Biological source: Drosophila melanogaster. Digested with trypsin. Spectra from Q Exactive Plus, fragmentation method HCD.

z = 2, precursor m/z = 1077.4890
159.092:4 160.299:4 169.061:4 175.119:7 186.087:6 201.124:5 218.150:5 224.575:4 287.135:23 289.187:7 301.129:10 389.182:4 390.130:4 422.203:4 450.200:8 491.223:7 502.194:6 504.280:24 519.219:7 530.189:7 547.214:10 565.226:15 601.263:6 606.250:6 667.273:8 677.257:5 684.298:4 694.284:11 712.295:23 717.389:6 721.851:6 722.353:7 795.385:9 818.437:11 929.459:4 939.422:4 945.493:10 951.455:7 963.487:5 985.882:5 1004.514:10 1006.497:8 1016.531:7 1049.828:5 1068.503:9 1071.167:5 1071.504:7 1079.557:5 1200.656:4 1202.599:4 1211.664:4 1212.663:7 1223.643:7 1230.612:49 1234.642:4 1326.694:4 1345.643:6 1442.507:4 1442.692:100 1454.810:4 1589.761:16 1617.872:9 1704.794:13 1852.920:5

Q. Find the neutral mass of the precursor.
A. Using (m/z − 1.00728) × 2, the mass is 2152.963 Da.

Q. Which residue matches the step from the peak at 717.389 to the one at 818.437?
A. The gap comes to 101.048. The residue that fits is threonine (T), residue mass 101.048.

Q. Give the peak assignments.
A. 159.092 -> Imm-W, 186.087 -> GQ internal, 201.124 -> y(2)-NH3, 218.150 -> y(2), 287.135 -> b(3), 289.187 -> y(3), 422.203 -> a(4), 450.200 -> b(4), 504.280 -> y(5), 547.214 -> b(5)-H2O, 565.226 -> b(5), 684.298 -> a(6), 694.284 -> b(6)-H2O, 712.295 -> b(6), 717.389 -> y(7), 721.851 -> y(13)²⁺, 722.353 -> y(13)²⁺+i, 795.385 -> y(14)²⁺, 818.437 -> y(8), 1004.514 -> y(9), 1230.612 -> y(11), 1345.643 -> y(12), 1442.692 -> y(13), 1589.761 -> y(14), 1704.794 -> y(15)

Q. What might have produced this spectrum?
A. TGQYDFPDPEWTNVSQAAK (99%)

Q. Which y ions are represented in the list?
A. y2, y3, y5, y7, y8, y9, y11, y12, y13, y14 and y15.

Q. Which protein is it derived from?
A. MAP kinase-activated protein kinase 2 (MAPk-Ak2, P49071), residues 237 to 255.